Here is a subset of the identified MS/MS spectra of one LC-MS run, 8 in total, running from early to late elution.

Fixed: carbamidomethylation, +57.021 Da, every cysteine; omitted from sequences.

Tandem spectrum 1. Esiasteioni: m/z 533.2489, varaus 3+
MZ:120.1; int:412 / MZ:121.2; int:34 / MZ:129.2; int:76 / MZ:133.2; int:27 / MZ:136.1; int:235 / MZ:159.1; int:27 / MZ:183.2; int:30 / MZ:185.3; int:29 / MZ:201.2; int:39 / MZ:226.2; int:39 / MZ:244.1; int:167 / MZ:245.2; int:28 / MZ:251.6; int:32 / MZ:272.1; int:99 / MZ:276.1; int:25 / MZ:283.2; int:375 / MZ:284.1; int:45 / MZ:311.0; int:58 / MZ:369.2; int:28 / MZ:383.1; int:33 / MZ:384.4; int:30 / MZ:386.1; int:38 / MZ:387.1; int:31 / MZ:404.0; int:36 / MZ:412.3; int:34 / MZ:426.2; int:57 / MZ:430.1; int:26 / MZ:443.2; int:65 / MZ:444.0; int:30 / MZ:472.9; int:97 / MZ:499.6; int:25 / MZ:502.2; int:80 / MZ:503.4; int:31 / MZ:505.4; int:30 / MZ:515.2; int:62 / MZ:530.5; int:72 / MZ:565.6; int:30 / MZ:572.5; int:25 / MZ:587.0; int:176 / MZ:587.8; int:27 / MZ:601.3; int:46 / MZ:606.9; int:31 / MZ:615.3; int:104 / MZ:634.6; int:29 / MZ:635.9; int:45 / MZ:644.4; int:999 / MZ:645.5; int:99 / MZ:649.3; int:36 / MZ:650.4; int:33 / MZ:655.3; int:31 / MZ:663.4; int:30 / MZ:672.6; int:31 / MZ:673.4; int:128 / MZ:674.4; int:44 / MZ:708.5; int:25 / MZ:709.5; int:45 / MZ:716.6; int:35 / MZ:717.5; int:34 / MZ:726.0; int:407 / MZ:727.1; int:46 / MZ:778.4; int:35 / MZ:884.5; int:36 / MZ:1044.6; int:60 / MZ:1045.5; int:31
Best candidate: FYDLDRDPATCPK, probability 0.99
Fragment matches: imm. F (120.1), imm. Y (136.1), y2-H2O (226.2), y2 (244.1), a2 (283.2), b2 (311.0), b3 (426.2), y8++ (472.9), y4 (505.4), y9++ (530.5), y10++ (587.0), y11++ (644.4), y6 (673.4), y6 13C (674.4), y12++ (726.0)

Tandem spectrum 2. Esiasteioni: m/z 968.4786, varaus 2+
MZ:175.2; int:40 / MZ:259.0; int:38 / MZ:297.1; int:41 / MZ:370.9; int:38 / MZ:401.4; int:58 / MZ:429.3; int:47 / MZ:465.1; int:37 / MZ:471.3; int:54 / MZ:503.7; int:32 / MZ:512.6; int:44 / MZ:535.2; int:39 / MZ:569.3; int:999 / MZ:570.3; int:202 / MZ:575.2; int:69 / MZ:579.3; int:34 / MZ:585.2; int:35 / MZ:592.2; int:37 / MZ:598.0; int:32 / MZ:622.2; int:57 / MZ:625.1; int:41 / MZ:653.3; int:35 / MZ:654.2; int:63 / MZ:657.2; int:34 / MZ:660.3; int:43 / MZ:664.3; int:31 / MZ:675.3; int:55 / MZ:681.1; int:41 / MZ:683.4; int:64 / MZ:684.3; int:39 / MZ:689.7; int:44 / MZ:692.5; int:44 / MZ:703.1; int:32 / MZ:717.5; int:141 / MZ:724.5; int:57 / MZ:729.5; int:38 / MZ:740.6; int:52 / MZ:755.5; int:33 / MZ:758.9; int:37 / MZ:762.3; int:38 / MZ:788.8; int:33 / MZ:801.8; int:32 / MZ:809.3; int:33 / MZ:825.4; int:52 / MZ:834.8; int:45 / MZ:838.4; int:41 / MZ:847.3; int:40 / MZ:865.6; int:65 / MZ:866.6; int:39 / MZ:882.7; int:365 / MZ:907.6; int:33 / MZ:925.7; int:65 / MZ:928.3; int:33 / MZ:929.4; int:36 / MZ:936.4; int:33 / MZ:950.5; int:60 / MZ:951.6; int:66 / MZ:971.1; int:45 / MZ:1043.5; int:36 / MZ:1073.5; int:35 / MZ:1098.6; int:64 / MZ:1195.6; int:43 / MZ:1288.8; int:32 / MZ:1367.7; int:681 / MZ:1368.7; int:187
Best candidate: GDGSADVVQIRPGDPAPER, probability 0.90
Fragment matches: y1 (175.2), y3 (401.4), y5 (569.3), y5 13C (570.3), b8-H2O (683.4), y13++ (717.5), y8 (838.4), y17++ (882.7), b11 (1098.6), b12 (1195.6), b14 (1367.7), b14 13C (1368.7)

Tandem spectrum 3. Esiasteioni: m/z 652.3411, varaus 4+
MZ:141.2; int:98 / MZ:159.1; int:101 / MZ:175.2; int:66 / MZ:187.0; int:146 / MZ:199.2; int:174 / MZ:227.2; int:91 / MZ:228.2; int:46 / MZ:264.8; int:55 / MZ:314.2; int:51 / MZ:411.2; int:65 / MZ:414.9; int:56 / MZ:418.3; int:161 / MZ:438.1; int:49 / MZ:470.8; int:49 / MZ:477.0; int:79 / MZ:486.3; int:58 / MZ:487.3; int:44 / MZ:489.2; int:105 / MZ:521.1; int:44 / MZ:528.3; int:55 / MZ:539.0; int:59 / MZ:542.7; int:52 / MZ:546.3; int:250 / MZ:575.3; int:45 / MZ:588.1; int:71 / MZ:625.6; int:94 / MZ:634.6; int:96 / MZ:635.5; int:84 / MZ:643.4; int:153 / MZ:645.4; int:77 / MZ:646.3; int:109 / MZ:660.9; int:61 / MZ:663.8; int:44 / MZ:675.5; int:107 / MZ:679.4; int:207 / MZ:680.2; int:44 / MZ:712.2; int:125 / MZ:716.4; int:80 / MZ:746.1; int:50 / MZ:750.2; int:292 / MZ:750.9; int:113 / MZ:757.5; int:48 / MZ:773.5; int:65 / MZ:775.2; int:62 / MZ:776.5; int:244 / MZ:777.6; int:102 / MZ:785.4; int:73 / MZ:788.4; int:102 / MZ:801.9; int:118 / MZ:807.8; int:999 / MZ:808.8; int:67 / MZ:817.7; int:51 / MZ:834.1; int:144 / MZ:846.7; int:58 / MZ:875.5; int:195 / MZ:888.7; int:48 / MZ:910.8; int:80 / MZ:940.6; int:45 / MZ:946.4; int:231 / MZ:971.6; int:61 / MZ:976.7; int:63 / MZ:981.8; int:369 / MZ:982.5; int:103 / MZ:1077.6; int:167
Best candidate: GEGDNVVRLPGADRSPAGAAAVQTAAR, probability 0.99
Fragment matches: a2 or y3++ (159.1), y1 (175.2), b2 (187.0), y4 (418.3), b9++ (470.8), y5-H2O (528.3), y5 (546.3), a7 (643.4), y6 (645.4), y20+++ (646.3), y14++ (663.8), y21+++ (679.4), y7 (716.4), y23+++ (750.2), y17-H2O++ (776.5), y17++ (785.4), y25+++ (807.8), y18++ (834.1), b17++ (846.7), b19++ (910.8), b9 (940.6), b20++ (946.4), b21++ (981.8), b11-NH3 (1077.6)

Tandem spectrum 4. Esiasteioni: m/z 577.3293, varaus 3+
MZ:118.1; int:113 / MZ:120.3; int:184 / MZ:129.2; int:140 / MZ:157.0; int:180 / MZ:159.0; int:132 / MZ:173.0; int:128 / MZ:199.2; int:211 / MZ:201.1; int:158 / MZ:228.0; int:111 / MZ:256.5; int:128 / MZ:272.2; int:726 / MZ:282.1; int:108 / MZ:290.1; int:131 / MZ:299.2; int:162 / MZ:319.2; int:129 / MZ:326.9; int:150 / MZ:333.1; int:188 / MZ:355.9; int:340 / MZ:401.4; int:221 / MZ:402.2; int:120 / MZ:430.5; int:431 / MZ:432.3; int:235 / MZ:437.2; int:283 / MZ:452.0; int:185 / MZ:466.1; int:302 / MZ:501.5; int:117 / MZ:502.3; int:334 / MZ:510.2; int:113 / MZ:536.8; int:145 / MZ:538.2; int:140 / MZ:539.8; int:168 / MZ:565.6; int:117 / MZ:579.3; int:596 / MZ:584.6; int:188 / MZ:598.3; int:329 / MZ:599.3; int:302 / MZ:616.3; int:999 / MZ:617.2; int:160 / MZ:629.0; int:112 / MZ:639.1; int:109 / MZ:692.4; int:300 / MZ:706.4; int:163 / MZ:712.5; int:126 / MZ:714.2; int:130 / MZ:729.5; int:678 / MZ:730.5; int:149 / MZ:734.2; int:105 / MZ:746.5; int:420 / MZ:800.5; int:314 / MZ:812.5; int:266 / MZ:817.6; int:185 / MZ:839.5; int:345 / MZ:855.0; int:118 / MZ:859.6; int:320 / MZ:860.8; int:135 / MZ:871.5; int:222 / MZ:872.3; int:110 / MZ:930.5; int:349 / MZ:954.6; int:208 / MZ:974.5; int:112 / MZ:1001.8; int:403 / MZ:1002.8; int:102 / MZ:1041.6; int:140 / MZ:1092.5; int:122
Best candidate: LWHPVLLAALNTEPR, probability 0.99
Fragment matches: imm. W (159.0), y2 (272.2), b7++ (430.5), b3 (437.2), b8++ (466.1), b9++ (501.5), y4 (502.3), y5 (616.3), y5 13C (617.2), y6 (729.5), y6 13C (730.5), b6 (746.5), y7 (800.5), b7 (859.6), b7 13C (860.8), y8 (871.5), b9 (1001.8), b9 13C (1002.8)

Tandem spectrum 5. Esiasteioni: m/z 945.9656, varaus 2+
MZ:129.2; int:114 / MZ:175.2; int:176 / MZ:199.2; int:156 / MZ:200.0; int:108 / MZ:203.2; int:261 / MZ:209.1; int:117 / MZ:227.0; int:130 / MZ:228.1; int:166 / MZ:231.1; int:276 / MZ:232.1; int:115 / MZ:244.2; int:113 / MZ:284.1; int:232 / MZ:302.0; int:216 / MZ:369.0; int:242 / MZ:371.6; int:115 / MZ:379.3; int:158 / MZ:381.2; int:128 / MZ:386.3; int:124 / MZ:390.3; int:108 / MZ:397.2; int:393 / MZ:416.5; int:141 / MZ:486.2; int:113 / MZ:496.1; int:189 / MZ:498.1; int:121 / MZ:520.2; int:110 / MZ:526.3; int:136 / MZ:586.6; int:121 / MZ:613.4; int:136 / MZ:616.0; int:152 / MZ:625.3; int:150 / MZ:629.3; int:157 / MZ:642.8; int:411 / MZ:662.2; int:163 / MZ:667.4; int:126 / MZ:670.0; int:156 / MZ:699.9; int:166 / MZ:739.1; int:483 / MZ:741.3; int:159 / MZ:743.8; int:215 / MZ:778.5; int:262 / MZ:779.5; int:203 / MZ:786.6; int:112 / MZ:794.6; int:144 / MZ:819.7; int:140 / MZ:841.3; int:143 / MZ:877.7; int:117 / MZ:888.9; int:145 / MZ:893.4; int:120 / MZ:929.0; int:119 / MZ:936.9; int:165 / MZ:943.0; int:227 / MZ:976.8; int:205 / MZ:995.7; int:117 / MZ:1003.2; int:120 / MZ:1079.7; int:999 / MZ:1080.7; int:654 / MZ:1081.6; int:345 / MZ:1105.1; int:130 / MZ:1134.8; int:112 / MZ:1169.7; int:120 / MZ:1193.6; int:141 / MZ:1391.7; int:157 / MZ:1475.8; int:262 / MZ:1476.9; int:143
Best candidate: TEANPEGLPIEVFDGFR, probability 0.90
Fragment matches: y1 (175.2), a2 (203.2), b2 (231.1), y3 (379.3), b6-NH3 (625.3), parent-H2O++ (936.9), y9 (1079.7), y9 13C (1080.7), y13 (1475.8), y13 13C (1476.9)

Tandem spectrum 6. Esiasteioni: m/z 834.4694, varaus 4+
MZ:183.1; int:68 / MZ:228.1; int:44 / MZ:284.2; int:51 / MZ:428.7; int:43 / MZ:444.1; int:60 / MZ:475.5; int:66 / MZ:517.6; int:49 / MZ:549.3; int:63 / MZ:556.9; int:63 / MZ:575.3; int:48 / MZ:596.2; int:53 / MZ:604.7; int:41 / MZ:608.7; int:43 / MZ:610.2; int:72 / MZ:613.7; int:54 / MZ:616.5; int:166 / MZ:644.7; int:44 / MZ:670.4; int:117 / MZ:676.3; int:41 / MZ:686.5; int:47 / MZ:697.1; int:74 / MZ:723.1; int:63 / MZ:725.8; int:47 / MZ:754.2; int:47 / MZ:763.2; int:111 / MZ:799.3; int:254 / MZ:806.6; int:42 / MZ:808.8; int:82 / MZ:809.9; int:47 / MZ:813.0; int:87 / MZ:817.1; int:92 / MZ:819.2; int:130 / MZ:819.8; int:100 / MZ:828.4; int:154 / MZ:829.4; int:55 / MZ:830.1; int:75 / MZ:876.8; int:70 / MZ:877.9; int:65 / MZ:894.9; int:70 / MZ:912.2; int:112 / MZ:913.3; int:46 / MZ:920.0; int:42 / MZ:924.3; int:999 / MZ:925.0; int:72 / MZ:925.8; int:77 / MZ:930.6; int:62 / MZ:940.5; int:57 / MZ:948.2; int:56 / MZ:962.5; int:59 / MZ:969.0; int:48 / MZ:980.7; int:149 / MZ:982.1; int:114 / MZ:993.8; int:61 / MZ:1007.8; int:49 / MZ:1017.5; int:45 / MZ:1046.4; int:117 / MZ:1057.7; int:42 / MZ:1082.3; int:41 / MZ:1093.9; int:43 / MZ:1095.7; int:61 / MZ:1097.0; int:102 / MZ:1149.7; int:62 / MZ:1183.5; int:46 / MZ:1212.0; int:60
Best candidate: GREETLLIGSSTMLPLVQALIPGVQTTTRPR, probability 0.90
Fragment matches: y17+++ (616.5), y12++ (670.4), b6 (686.5), b7 (799.3), y23+++ (808.8), y15++ (819.2), y17++ (924.3), y8-H2O (940.5), y18++ (980.7), y19++ (1046.4), y20++ (1097.0)

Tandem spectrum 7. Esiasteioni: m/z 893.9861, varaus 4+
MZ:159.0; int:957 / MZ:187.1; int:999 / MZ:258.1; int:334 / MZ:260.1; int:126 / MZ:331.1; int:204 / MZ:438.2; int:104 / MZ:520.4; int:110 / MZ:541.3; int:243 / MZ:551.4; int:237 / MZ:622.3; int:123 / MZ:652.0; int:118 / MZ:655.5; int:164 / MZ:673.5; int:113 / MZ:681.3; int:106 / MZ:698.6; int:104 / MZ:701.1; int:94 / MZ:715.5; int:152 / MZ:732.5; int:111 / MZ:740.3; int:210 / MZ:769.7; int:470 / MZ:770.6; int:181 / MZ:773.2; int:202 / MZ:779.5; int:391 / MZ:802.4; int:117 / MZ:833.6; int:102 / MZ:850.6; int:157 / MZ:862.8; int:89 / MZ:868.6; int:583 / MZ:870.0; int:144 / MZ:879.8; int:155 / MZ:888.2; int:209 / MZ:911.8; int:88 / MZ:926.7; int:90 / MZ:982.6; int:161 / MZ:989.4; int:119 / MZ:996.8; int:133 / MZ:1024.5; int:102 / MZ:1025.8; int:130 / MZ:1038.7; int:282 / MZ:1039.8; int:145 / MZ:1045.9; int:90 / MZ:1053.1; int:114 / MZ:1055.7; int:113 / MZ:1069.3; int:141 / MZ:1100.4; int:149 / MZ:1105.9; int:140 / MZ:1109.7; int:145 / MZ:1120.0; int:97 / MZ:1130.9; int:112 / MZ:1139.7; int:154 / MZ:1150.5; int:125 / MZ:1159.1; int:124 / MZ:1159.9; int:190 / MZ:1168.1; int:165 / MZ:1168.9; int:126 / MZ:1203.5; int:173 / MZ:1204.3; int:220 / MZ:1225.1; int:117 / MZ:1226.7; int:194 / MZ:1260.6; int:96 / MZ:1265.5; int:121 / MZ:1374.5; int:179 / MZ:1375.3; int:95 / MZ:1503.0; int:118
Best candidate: SVAPTIGSIFAPDPKHELPFELGMGLVNNPLALK, probability 0.99
Fragment matches: a2 (159.0), b2 (187.1), b3 (258.1), y2 (260.1), y3 (331.1), b5-H2O (438.2), y5 (541.3), b6-H2O (551.4), y6 (655.5), y7 (769.7), y7 13C (770.6), y21+++ (773.2), b23+++ (802.4), y8-H2O (850.6), y8 (868.6), y10 (1038.7), y10 13C (1039.8), b20++ (1053.1), y21++ (1159.1), y12 (1226.7), y23++ (1265.5), y25++ (1374.5), y28++ (1503.0)

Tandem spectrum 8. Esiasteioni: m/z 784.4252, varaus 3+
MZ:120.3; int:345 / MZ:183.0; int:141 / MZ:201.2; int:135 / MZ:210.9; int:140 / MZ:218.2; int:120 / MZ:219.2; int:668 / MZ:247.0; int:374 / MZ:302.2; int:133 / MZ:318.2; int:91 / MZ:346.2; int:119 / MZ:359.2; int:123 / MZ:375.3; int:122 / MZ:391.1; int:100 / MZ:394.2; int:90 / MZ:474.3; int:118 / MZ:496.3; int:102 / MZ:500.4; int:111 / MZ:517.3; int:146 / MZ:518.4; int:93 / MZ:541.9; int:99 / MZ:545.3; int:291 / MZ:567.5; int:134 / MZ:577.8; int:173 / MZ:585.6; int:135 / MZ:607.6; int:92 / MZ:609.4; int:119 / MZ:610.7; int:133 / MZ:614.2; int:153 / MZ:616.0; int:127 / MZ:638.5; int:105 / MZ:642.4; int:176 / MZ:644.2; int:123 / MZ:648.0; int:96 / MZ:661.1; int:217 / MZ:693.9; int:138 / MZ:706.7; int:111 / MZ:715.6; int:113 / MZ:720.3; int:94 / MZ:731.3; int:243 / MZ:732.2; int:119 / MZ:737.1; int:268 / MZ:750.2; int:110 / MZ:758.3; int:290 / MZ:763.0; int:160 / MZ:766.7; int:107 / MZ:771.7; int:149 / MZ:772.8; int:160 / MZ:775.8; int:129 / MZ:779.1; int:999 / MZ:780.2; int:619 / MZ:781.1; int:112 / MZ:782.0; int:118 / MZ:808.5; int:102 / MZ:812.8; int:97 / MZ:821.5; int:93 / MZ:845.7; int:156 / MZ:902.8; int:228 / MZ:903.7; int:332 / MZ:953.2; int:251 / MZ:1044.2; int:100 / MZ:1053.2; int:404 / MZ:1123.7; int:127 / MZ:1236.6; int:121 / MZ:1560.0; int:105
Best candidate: FVAETLMPLILDLEKAYADAK, probability 0.99
Fragment matches: imm. F (120.3), y2-NH3 (201.2), y2 (218.2), a2 (219.2), b2 (247.0), b3 (318.2), y5 (567.5), y6 (638.5), y14-H2O++ (771.7), y16++ (902.8), y17++ (953.2), y19-H2O++ (1044.2), y19++ (1053.2), y10 (1123.7), y11 (1236.6), y14 (1560.0)

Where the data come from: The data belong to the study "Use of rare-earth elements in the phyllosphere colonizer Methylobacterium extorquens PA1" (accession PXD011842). The sample derives from Methylorubrum extorquens PA1. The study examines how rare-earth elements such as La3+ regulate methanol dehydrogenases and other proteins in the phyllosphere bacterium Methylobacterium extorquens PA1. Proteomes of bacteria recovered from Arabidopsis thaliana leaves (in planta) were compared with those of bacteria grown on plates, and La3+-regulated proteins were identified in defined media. The sample: strain: PA1; material: bacterial cells. Proteins were proteolysed with trypsin. The fragmentation method was HCD, and the measurements were made on Orbitrap Fusion. Low-resolution MS/MS; allow 0.5 m/z on fragment masses.